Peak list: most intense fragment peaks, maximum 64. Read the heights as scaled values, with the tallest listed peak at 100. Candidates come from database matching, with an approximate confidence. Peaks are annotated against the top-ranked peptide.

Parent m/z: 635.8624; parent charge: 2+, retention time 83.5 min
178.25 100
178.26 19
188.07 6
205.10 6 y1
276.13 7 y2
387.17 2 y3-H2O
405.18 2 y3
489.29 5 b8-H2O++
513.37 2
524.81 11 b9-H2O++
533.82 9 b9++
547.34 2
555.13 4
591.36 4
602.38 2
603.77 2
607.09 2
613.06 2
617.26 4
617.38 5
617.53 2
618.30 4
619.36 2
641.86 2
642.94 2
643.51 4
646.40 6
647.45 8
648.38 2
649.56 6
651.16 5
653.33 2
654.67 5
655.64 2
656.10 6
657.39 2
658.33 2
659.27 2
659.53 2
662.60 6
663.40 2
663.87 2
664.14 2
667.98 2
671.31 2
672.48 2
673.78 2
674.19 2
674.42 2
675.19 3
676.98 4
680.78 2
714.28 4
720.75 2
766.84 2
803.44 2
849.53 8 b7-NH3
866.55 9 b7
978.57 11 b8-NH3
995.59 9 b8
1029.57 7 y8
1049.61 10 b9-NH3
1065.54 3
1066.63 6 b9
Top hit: QLIERILEAW (very likely)
Formula: C59H95N15O16
Mass error: +1.7 ppm
Explained intensity: 28%
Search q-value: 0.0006
Species: Homo sapiens
Measured neutral mass: 1269.710 Da

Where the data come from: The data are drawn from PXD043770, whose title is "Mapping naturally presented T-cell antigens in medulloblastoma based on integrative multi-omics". Derived from Homo sapiens. Experimental condition: material: brain tumor tissue; clinical group: medulloblastoma; extract: HLA class I immunoprecipitation (W6/32). No protease step here; the peptides were measured undigested. Spectra were recorded on Orbitrap Fusion Lumos using CID fragmentation.